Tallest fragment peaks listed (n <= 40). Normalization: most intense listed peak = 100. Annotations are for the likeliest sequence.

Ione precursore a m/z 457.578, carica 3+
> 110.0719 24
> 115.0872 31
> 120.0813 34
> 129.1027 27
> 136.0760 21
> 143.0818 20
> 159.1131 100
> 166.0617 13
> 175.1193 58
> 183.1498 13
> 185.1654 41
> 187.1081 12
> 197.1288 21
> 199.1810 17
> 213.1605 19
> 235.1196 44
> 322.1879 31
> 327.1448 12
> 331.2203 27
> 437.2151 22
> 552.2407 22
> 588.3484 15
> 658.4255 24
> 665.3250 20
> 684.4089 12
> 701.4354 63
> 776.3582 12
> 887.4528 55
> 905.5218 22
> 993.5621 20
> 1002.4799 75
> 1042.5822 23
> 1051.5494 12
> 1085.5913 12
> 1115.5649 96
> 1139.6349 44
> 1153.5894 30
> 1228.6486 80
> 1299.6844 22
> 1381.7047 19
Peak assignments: 175.1193 y1 +R, 331.2203 y2 +R, 887.4528 y7, 1002.4799 y8 +D, 1115.5649 y9 +I, 1228.6486 y10 +L, 1299.6844 y11 +A, 143.0818 b2 +AA, 115.0872 a2
First choice: AALIDC(cam)LAPDRR
Certainty: 0.99
Modified residues: carbamidomethylation on C6
Molecular formula: C57H99N19O18S
Theoretical neutral mass: 1369.7136 Da
Cleavages seen: 7 of 11
Measured neutral mass: 1369.712 Da

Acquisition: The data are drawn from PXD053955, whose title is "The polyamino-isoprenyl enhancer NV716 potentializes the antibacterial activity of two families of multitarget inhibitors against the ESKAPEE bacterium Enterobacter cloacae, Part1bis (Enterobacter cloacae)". The sample was obtained from Enterobacter cloacae. Experimental condition: strain: ATCC 23355; material: cell lysate; extract: streptavidin enrichment of click-labelled proteins. The digest was prepared with trypsin. The peptides were measured on Q Exactive Plus. Processing: isotope clusters collapsed and converted to charge 1; other peaks left as measured.